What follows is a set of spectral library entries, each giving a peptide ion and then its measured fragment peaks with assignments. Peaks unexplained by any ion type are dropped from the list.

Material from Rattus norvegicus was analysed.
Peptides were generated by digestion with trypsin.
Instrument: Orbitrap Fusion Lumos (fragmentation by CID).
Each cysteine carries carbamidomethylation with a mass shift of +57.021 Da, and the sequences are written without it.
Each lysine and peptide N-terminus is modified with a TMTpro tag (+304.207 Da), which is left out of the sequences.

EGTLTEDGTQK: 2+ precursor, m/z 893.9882
434.268 23 b1
451.333 28 y1
491.261 5 b2
564.338 9 a3
592.315 13 b3
680.434 6 y3
705.385 19 b4
737.435 100 y4
806.446 16 b5
852.505 28 y5
935.501 15 b6
981.510 14 y6
1050.529 97 b7
1082.557 24 y7
1083.577 5 y7 isotope
1208.607 5 b9
1336.684 20 b10
1353.723 26 y10
1354.708 12 y10 isotope
Confidence in the match: 99%

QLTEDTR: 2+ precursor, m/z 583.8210
258.155 2 y2-H2O
276.176 60 y2
433.274 4 b1
518.349 4 a2
546.347 3 b2
621.307 2 y5
776.421 6 b4
891.476 100 b5
992.513 3 b6
Confidence in the match: 95%